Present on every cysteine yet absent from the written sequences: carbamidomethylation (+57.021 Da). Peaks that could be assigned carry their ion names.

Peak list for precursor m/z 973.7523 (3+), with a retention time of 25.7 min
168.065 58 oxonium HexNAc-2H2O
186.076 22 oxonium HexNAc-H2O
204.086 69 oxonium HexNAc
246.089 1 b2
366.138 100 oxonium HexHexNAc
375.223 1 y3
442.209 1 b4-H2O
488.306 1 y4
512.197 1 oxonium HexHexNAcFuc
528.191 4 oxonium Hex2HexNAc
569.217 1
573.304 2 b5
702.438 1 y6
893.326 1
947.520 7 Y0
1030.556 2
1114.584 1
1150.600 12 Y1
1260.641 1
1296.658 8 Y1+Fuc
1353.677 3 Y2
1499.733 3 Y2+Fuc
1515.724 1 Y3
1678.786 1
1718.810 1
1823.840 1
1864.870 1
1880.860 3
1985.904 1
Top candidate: N[Glycan:HexNAc5Hex5Fuc1]MTLLVEK
Probability: 90%
Modifications: an N-glycan of composition HexNAc5Hex5Fuc1 on N1
Elemental formula: C117H199N15O67S
Monoisotopic mass: 2918.2346 Da
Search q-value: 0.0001
Precursor neutral mass: 2918.235 Da

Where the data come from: Digest: trypsin. Acquired with HCD fragmentation.